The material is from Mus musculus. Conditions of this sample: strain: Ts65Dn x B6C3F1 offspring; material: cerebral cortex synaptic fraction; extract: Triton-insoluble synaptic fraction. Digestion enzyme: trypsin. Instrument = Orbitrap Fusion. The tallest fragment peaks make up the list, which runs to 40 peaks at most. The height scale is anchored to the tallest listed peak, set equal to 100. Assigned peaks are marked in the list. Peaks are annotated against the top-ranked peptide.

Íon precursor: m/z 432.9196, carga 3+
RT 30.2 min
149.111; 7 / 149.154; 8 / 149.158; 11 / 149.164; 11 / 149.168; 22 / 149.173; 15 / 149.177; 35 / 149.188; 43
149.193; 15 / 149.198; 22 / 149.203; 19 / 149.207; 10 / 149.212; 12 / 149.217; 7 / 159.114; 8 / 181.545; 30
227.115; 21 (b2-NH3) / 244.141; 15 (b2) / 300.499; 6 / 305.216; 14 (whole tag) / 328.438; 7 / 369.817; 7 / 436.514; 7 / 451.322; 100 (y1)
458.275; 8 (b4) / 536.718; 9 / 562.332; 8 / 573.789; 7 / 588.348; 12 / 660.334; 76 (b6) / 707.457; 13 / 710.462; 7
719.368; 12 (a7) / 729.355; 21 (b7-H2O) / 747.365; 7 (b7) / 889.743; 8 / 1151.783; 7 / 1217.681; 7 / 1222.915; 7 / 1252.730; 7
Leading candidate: SRLTSDSVK(+304.21) (0.99)
Calculated monoisotopic mass: 1295.7370 Da
Explained intensity: 41%
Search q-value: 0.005
Observed mass: 1295.737 Da
Stretches of unproven order: S1-R2, L3-T4, S5-D6